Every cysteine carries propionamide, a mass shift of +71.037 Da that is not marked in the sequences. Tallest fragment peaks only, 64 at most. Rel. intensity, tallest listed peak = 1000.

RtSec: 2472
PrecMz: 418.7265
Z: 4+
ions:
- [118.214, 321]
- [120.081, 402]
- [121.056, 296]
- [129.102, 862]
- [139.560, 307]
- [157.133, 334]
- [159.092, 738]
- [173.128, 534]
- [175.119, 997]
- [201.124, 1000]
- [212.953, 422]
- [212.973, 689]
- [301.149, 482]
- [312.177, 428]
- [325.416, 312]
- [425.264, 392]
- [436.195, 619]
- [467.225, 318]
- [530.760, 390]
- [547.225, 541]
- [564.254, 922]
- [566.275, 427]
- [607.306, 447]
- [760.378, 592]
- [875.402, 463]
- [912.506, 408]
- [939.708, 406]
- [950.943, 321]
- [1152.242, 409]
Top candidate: VTVAGLAGKDPVQCSR (confident, 99%)
Elemental formula: C70H122N22O23S
Calculated monoisotopic mass: 1670.8774 Da
Precursor error: -0.3 ppm
Backbone bonds with an ion: 8 of 15
From protein: Parkinson disease protein 7 homolog (PARK7, Q5E946)
Organism: Bos taurus
Measured neutral mass: 1670.877 Da
Order not shown by the fragments: V1-T2, V3-L6, G8-K9, P11-V12, C14-S15
Labelled peaks:
173.128 → a2
175.119 → y1
201.124 → b2
301.149 → internal-GKD
436.195 → y3
530.760 → y9(2+)
547.225 → y4-NH3
564.254 → y4
566.275 → y10(2+)
760.378 → y6
875.402 → y7
912.506 → b10

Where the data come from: The sample is from Bos taurus. Recorded for this sample: strain: German Holstein; material: kidney cortex and medulla; medium: total mixed ration, 15% crude protein. Digestion of the proteins employed trypsin. The peptides were measured on Q Exactive HF.